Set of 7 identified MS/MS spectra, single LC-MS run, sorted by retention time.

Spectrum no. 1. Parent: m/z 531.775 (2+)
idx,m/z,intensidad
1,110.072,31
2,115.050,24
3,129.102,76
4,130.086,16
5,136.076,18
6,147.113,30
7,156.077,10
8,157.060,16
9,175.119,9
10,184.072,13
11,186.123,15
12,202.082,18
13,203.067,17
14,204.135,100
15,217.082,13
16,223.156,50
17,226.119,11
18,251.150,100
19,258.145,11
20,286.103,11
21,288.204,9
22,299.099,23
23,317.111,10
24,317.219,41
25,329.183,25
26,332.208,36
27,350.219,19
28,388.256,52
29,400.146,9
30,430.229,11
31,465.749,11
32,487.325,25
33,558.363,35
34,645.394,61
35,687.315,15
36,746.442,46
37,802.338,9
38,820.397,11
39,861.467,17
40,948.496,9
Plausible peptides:
- GGSDTSAVAIGK (0.99)
Molecular formula: C43H75N13O18; Stretches of unproven order: none
Peak identities:
115.050 b2
129.102 y1-H2O
130.086 y1-NH3
147.113 y1
184.072 b3-H2O
186.123 y2-H2O
202.082 b3
203.067 int(SD)
204.135 y2
217.082 int(DT)
258.145 int(SAV)
299.099 b4-H2O
317.111 b4
317.219 y3
329.183 int(SAVA)
388.256 y4
400.146 b5-H2O
465.749 y10-H2O++
487.325 y5
558.363 y6
645.394 y7
746.442 y8
861.467 y9
948.496 y10

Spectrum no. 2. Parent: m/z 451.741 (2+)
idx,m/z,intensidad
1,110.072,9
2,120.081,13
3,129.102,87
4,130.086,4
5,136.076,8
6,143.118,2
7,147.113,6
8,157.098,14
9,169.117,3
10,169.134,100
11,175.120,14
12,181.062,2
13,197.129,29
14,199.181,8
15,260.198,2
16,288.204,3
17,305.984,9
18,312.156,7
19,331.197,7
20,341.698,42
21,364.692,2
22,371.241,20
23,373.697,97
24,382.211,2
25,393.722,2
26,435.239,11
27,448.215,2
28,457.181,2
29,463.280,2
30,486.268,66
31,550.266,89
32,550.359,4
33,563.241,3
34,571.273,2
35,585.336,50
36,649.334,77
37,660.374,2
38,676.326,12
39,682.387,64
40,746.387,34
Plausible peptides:
- GVPVDM(ox)LR (0.99)
Molecular formula: C38H67N11O12S; Stretches of unproven order: G1-V2
Peak identities:
129.102 a2
157.098 b2
169.134 int(VP-CO)
175.120 y1
197.129 int(VP)
288.204 y2
312.156 int(PVD)
341.698 y6-CH4SO++
364.692 y6-H2O++
371.241 y3-CH4SO
373.697 y6++
435.239 y3
486.268 y4-CH4SO
550.266 y4
585.336 y5-CH4SO
649.334 y5
682.387 y6-CH4SO
746.387 y6

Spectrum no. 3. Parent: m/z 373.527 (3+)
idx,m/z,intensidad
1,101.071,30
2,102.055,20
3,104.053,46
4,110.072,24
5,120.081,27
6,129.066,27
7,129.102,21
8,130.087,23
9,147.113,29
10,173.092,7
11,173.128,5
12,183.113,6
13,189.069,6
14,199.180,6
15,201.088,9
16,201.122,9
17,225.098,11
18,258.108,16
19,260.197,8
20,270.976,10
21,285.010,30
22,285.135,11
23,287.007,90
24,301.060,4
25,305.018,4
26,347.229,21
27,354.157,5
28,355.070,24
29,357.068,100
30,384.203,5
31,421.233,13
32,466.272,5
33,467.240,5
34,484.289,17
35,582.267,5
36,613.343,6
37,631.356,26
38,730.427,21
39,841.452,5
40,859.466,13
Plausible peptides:
- MGAEVFHSLK (0.99)
Molecular formula: C50H79N13O14S; Stretches of unproven order: M1-G2
Peak identities:
102.055 Imm-E
104.053 Imm-M
110.072 Imm-H
120.081 Imm-F
129.102 y1-H2O
130.087 y1-NH3
147.113 y1
189.069 b2
258.108 int(GAE)
260.197 y2
347.229 y3
384.203 int(VFH)
421.233 y7-H2O++
484.289 y4
613.343 y5-H2O
631.356 y5
730.427 y6
841.452 y7-H2O
859.466 y7

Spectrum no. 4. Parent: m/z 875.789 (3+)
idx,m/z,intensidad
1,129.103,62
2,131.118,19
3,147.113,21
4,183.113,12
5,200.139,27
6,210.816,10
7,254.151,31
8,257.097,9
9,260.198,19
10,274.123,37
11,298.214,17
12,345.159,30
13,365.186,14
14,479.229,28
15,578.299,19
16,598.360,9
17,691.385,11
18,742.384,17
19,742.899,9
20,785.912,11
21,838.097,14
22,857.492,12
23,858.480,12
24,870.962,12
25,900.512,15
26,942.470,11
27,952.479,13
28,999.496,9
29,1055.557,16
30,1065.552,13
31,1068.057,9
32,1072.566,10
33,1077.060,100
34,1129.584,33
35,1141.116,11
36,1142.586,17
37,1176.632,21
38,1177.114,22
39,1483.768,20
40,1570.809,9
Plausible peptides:
- LC(cam)AKPVSEGISPEKGGDTNGPTAVIK (0.99)
Molecular formula: C112H189N31O39S; Stretches of unproven order: P5-E8, P12-K14, G16-D17, T18-G20, P21-V24
Peak identities:
129.103 y1-H2O
147.113 y1
200.139 int(AK)
260.198 y2
274.123 b2
345.159 b3
742.384 y15++
785.912 y16++
838.097 y25+++
870.962 y18++
900.512 y9
942.470 b9
999.496 b20++
1055.557 b10
1068.057 y22-H2O++
1072.566 y11
1077.060 y22++
1129.584 y12
1141.116 y23++
1142.586 b11
1176.632 y24++
1483.768 y15
1570.809 y16

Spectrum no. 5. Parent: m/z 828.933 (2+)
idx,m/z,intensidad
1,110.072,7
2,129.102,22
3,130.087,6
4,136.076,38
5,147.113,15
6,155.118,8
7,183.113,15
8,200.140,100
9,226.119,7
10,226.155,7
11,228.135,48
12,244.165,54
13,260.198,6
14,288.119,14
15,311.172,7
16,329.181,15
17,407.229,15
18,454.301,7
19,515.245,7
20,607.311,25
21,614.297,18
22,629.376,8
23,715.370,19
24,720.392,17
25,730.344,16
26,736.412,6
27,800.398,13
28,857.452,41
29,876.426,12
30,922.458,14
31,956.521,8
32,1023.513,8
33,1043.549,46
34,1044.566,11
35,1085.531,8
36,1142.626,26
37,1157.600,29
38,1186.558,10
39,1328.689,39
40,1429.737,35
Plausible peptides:
- NLTGEVSVHLAEYPK (0.99)
Molecular formula: C74H117N19O24; Stretches of unproven order: N1-L2, G4-E5, A11-E12
Peak identities:
110.072 Imm-H
129.102 y1-H2O
130.087 y1-NH3
136.076 Imm-Y
147.113 y1
200.140 a2
226.155 y2-H2O
228.135 b2
244.165 y2
288.119 int(TGE)
311.172 b3-H2O
329.181 b3
407.229 y3
515.245 b5
607.311 y5
715.370 y13++
720.392 y6
857.452 y7
956.521 y8
1043.549 y9
1142.626 y10
1328.689 y12
1429.737 y13

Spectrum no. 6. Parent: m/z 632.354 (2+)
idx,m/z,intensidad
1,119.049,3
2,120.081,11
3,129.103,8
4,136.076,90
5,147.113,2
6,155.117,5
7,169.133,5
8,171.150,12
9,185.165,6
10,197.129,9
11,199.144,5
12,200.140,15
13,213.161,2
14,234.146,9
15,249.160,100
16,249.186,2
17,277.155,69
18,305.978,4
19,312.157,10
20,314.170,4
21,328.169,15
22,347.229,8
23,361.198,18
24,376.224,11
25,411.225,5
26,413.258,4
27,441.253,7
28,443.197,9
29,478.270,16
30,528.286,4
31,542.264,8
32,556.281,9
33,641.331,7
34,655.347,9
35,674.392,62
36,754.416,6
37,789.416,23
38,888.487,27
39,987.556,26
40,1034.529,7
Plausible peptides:
- YLVVDPVMISK (0.99)
Molecular formula: C59H98N12O16S; Stretches of unproven order: Y1-L2, P6-V7
Peak identities:
129.103 y1-H2O
136.076 Imm-Y
147.113 y1
169.133 int(PV-CO)
171.150 int(VV-CO)
185.165 int(LV-CO)
197.129 int(PV)
199.144 int(VV)
213.161 int(LV)
234.146 y2
249.160 a2
277.155 b2
312.157 int(VDP)
314.170 int(VVD)
328.169 int(PVM)
347.229 y3
376.224 b3
411.225 int(VVDP)
441.253 int(PVMI)
443.197 int(DPVM)
478.270 y4
528.286 int(PVMIS)
674.392 y6
789.416 y7
888.487 y8
987.556 y9

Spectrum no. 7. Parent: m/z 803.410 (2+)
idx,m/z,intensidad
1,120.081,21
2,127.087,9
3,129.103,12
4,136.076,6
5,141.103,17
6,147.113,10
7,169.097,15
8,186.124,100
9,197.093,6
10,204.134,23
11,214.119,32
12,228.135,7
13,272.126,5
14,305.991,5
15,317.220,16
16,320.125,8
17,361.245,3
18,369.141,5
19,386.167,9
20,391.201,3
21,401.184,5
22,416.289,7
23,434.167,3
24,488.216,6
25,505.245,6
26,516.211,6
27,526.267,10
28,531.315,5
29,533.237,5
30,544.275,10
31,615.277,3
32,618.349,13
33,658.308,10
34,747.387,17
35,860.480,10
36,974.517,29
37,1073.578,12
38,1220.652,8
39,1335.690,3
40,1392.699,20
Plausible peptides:
- NVGDFVNLESDVIGK (0.99)
Molecular formula: C70H112N18O25; Stretches of unproven order: N1-V2
Peak identities:
120.081 Imm-F
129.103 y1-H2O
147.113 y1
186.124 a2
197.093 b2-NH3
204.134 y2
214.119 b2
228.135 int(NL)
272.126 int(VGD)
317.220 y3
320.125 int(GDF)
369.141 b4-NH3
386.167 b4
416.289 y4
505.245 a5
516.211 b5-NH3
531.315 y5
533.237 b5
615.277 b6-NH3
618.349 y6
747.387 y7
860.480 y8
974.517 y9
1073.578 y10
1220.652 y11
1335.690 y12
1392.699 y13

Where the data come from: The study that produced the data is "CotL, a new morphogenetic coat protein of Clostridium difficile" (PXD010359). Sample organism: Clostridioides difficile 630. The sample: strain: 630; material: spores; extract: total spore proteins, urea 8 M. Protease: trypsin. MS2 spectra: HCD, acquired on Q Exactive HF.